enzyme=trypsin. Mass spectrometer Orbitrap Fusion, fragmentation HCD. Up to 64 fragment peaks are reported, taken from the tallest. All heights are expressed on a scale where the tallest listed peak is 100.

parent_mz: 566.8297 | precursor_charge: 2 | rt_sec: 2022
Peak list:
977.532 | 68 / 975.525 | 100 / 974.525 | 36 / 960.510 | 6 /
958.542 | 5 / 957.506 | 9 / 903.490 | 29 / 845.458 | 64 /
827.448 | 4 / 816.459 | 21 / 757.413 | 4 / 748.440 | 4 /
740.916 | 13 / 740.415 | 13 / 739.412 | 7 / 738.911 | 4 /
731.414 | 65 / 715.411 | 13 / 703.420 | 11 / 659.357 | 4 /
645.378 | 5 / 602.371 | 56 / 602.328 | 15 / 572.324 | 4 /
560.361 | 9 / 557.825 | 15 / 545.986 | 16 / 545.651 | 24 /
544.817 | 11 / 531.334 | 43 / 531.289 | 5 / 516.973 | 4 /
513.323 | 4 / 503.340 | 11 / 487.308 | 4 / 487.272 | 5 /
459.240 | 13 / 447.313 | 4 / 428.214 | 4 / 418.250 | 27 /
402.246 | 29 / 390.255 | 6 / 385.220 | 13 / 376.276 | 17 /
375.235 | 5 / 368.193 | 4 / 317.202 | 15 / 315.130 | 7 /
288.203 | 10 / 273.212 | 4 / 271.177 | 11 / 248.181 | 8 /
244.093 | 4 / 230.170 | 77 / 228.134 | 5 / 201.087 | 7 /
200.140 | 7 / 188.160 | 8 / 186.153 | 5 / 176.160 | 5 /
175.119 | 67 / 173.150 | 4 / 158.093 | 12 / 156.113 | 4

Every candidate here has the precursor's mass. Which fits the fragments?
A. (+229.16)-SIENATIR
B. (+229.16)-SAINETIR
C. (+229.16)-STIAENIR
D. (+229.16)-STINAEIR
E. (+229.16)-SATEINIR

(+229.16)-STIAENIR, candidate C. Totals of matched b and y ions: 6 for A, 6 for B, 14 for C, 11 for D and 8 for E.

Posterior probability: 0.99
Matched peaks: 158.093 y1-NH3, 175.119 y1, 200.140 int(NI-CO), 201.087 int(AE), 228.134 int(NI), 230.170 tag ion, 244.093 int(EN), 271.177 y2-NH3, 288.203 y2, 315.130 int(AEN), 317.202 b1, 385.220 y3-NH3, 390.255 a2, 402.246 y3, 418.250 b2, 428.214 int(IAEN), 503.340 a3, 513.323 b3-H2O, 531.289 y4, 531.334 b3, 557.825 p-H2O^2, 602.328 y5, 602.371 b4, 703.420 a5, 715.411 y6, 731.414 b5, 816.459 y7, 827.448 b6-H2O, 845.458 b6, 958.542 b7